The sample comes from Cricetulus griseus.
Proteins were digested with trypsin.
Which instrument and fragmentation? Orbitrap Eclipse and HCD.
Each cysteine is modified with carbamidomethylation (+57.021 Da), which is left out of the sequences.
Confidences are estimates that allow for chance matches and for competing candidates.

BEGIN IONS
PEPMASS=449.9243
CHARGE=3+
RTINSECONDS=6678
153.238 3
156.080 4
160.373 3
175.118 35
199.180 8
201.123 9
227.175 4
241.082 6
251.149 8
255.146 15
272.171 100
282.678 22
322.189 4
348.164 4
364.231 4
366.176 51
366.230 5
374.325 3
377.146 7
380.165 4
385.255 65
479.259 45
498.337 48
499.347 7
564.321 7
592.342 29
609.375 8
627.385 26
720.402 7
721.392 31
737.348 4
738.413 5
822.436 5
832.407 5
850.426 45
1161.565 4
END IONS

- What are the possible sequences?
  1) DLHLLEEIIPR (confidence 99%)

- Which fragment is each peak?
  175.118: y1; 199.180: int LL-CO; 201.123: a2; 227.175: int LL; 251.149: int LH; 255.146: y2-NH3; 272.171: y2; 348.164: b3-H2O; 364.231: int LHL; 366.176: b3; 385.255: y3; 479.259: b4; 498.337: y4; 592.342: b5; 609.375: y5-H2O; 627.385: y5; 721.392: b6; 738.413: y6-H2O; 822.436: a7; 850.426: b7

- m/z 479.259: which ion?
  That peak, m/z 479.259, is b4: the first 4 residues (DLHL), charge 1+.